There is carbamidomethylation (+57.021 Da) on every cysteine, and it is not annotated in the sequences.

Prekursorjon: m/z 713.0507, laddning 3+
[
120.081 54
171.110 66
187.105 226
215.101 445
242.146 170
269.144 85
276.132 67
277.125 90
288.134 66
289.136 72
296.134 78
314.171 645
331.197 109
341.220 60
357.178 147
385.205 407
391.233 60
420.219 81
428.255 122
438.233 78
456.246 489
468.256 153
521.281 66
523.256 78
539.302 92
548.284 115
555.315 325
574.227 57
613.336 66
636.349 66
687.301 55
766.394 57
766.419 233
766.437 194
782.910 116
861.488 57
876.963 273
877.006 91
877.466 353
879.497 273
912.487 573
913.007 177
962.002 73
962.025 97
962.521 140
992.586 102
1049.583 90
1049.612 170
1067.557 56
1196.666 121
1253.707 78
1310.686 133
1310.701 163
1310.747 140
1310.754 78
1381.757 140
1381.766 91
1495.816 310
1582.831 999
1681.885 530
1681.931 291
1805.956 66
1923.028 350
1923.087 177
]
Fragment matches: 120.081 [immonium F], 187.105 [a2], 215.101 [b2], 296.134 [int. AHS], 314.171 [b3], 331.197 [y3], 341.220 [int. VVAA], 385.205 [b4], 438.233 [b5-H2O], 456.246 [b5], 468.256 [y4], 521.281 [y5-H2O], 539.302 [y5], 555.315 [b6], 766.419 [y8], 782.910 [y17-H2O^2+], 861.488 [y9-H2O], 876.963 [y19^2+], 877.466 [y19^2+ isotope], 879.497 [y9], 912.487 [y20^2+], 962.025 [y21^2+], 962.521 [y21^2+ isotope], 992.586 [y10], 1049.612 [y11], 1196.666 [y12], 1253.707 [y13], 1310.701 [y14], 1381.757 [y15], 1495.816 [y16], 1582.831 [y17], 1681.885 [y18], 1805.956 [y20-H2O], 1923.028 [y21]
Candidate: DVVAAVSNAGGFGILGAVAHSPK (very high, 99%)
Modifications: none | Elemental formula: C95H153N27O29 | Theoretical neutral mass: 2136.1328 Da | Matched intensity: 73% | Cleavages seen: 17 of 22 | Measured neutral mass: 2136.130 Da | Order not fixed by the main ion series: D1-V2, G16-V18, S21-K23

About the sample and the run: Recorded for this sample: organism: Mycobacterium bovis BCG; medium: Sauton medium; extract: SDS-PAGE gel band, in-gel trypsin digest. The sample was digested using trypsin. Instrument | TripleTOF 5600.